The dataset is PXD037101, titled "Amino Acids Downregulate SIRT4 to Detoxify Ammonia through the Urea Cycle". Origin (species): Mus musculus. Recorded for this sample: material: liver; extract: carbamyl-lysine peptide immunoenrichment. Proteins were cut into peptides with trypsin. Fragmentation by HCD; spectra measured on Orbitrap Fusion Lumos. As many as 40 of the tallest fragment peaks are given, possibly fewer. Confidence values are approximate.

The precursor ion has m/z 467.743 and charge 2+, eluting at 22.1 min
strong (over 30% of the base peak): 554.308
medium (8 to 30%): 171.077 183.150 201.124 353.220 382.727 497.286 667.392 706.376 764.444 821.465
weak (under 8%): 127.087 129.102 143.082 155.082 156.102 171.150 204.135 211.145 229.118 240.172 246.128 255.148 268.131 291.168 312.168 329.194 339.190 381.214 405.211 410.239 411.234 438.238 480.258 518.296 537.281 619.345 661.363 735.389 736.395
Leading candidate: DISTLNSGK - good
Elemental formula: C38H67N11O16
Calculated monoisotopic mass: 933.4767 Da
Share of listed intensity explained: 16%
Backbone bonds with an ion: 7 of 8
Protein match: Dolichyl-diphosphooligosaccharide--protein glycosyltransferase subunit 1 (Rpn1, Q91YQ5)
Protein positions: 509-517
Protein's organism: Mus musculus
Annotation: 201.124 a2; 706.376 y7; 410.239 y8²⁺; 405.211 y4; 291.168 y3; 129.102 y1-H2O; 229.118 b2; 518.296 y5; 619.345 y6; 204.135 y2